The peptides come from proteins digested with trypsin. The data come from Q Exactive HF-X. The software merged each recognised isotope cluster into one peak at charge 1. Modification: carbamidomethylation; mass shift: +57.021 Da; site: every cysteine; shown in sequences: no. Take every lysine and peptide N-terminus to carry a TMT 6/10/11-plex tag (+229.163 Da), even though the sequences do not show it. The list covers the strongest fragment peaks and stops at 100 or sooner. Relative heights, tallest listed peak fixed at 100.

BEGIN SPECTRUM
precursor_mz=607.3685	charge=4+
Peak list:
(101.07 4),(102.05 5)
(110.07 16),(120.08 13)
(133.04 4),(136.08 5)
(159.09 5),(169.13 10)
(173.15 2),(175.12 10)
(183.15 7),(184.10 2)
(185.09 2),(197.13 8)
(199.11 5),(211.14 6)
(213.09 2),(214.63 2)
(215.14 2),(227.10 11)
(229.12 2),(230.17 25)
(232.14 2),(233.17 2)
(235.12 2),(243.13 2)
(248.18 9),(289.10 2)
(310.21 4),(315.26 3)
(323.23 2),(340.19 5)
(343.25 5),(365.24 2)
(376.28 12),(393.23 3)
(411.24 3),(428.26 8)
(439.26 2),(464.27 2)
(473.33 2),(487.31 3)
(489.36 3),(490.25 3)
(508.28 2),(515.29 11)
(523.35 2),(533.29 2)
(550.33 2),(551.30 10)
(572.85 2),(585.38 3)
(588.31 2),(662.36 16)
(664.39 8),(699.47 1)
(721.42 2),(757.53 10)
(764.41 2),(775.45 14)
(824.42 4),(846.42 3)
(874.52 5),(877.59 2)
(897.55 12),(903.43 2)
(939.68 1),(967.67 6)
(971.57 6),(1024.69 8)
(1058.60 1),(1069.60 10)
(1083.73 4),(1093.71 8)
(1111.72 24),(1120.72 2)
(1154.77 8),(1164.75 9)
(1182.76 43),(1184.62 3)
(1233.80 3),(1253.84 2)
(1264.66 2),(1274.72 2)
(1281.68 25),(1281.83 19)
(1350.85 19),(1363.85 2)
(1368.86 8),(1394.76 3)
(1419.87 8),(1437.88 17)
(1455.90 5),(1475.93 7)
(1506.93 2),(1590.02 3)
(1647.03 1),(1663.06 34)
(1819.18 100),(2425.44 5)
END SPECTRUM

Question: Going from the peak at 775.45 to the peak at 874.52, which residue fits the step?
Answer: gap=99.07; residue=valine (V); residue mass=99.07

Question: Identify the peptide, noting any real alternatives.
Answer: KGLPLGSAVSSPVLFSPVGR
Confidence in the match: 0.99
Competing matches: none in contention

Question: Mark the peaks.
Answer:
imm. F 120.08
y1 175.12
y4(2+) 214.63
cleaved tag 230.17
y2 232.14
internal PVL 310.21
y4-NH3 411.24
y4 428.26
y5 515.29
y6 662.36
b3 757.53
y7 775.45
y8 874.52
a5 939.68
b5 967.67
y9 971.57
b6 1024.69
y10 1058.60
a7 1083.73
b7-H2O 1093.71
b7 1111.72
a8 1154.77
b8-H2O 1164.75
b8 1182.76
a9 1253.84
b9 1281.83
b10-H2O 1350.85
b10 1368.86
b11-H2O 1437.88
b11 1455.90

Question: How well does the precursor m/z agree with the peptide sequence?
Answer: Error -0.6 ppm vs. calculated m/z 607.3688.

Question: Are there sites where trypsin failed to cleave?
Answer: Yes, 1; the enzyme did not cut after K1.